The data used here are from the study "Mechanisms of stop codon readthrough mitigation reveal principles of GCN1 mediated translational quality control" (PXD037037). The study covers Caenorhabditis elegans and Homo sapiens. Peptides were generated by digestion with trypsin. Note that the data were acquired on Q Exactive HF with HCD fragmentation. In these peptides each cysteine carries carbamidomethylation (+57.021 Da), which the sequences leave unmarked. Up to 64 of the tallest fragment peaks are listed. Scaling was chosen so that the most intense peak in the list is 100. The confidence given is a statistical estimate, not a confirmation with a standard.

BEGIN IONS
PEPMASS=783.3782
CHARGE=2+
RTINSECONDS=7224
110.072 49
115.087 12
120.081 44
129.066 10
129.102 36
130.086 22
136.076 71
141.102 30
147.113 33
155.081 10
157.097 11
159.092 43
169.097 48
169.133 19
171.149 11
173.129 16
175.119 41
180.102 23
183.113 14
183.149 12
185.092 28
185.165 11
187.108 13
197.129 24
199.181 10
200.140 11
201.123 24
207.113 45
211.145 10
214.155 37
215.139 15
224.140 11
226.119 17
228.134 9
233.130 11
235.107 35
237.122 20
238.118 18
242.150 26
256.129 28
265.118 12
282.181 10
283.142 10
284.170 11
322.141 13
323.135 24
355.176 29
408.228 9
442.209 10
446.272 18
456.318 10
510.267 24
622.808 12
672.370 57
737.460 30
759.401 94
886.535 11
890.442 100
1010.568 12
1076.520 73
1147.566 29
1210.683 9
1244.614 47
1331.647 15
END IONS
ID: AYSPAWMSPEALSR, very strong
Formula: C70H104N18O21S | Bonds covered: 9 of 13 | From protein: Integrin-linked protein kinase homolog pat-4 (pat-4, Q9TZC4) | Position in protein: 365-378 | Organism: Caenorhabditis elegans | Order not fixed by the main ion series: A1-Y2, P9-E10, A11-S13
Marked peaks: 136.08 = imm Y | 141.10 = internal PA-CO | 157.10 = internal SP-CO | 159.09 = imm W | 169.10 = internal PA | 173.13 = internal LS-CO | 175.12 = y1 | 183.11 = internal LS-H2O | 185.09 = internal SP | 201.12 = internal LS | 207.11 = a2 | 235.11 = b2 | 238.12 = internal SPA-H2O | 256.13 = internal SPA | 322.14 = b3 | 355.18 = internal PAW | 442.21 = internal SPAW | 446.27 = y4 | 622.81 = y11^2 | 672.37 = y6 | 759.40 = y7 | 890.44 = y8 | 1076.52 = y9 | 1147.57 = y10 | 1244.61 = y11 | 1331.65 = y12